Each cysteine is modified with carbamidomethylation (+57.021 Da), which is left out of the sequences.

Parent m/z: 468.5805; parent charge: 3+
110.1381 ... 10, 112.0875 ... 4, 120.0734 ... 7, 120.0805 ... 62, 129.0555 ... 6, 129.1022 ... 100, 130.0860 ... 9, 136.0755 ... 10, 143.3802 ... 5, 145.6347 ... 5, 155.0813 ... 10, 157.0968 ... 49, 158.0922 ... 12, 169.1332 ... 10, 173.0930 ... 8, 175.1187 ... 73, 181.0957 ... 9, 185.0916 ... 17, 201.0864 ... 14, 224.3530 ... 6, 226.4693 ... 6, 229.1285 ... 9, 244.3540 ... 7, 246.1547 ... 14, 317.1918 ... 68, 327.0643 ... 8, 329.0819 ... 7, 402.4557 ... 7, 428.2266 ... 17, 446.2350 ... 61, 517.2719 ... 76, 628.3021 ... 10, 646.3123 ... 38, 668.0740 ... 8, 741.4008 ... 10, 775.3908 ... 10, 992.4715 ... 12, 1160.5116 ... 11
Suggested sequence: ALARFAQEAEAAR
Conf.: 0.90
Alternatives: none close
Molecular formula: C60H98N20O19 | Calculated monoisotopic mass: 1402.7317 Da | Residues whose order the peaks leave open: A1-R4, F5-Q7
Labelled peaks: 517.27 -> y5 | 175.12 -> y1 | 317.19 -> y3 | 120.08 -> Imm-F | 446.24 -> y4 | 646.31 -> y6 | 428.23 -> y4-H2O | 201.09 -> internal-EA | 246.15 -> y2 | 158.09 -> y1-NH3 | 992.47 -> y9 | 628.30 -> y6-H2O | 741.40 -> b7-NH3 | 229.13 -> y2-NH3 | 173.09 -> internal-EA-CO | 112.09 -> Imm-R-NH3

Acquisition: Organism: Homo sapiens. The proteins underwent trypsin digestion. The spectra were recorded with HCD fragmentation.